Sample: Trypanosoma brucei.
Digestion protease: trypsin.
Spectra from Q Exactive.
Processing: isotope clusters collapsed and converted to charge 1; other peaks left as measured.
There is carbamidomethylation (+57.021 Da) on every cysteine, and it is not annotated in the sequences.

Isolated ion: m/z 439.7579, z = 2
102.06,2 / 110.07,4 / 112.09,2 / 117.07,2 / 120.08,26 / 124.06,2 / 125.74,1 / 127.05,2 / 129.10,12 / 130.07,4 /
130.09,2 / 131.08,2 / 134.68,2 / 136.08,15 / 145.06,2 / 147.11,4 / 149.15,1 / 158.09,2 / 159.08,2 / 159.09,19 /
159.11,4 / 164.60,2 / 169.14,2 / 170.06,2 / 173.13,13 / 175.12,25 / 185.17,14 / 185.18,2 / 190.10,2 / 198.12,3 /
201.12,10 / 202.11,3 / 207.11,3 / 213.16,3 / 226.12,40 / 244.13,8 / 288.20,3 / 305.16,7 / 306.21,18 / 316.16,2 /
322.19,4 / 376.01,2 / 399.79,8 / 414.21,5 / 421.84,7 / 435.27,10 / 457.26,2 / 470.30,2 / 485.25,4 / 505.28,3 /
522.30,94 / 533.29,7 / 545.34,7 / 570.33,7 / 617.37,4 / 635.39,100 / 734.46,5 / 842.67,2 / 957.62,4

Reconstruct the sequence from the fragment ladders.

The precursor is at m/z 439.7579, its charge is 2+, and its neutral mass is 877.501 Da.

y ions read from the C-terminal end; the starting point is water plus a proton (19.018):
y1 175.12: +156.10 = R
y2 322.19: +147.07 = F
y3 435.27: +113.08 = L/I
y4 522.30: +87.03 = S
y5 635.39: +113.09 = L/I
y6 734.46: +99.07 = V
Whole peptide (MH+) minus the last y ion: 144.05 = a mass that would fit G + S

Starting from a proton (1.007), the b series reads from the N-terminus:
b2 145.06: +144.05 = a mass that would fit G + S
b3 244.13: +99.07 = V

That gives <gap 144.05>VLSLFR; these steps do not settle the rest. Each L may be isoleucine.

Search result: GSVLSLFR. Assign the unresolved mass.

Gap 144.05 -> GS (144.053)
Whole peptide: calculated 877.502 Da, measured 877.501.

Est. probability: 99%
Peak labels: 175.12: y1; 322.19: y2; 435.27: y3; 522.30: y4; 635.39: y5; 734.46: y6; 145.06: b2; 244.13: b3; 158.09: y1-NH3; 305.16: y2-NH3; 505.28: y4-NH3; 617.37: y5-H2O; 127.05: b2-H2O; 226.12: b3-H2O; 117.07: a2; 173.13: int(LS-CO); 185.17: int(VL-CO); 201.12: int(LS); 213.16: int(VL); 112.09: imm(R-NH3); 120.08: imm(F)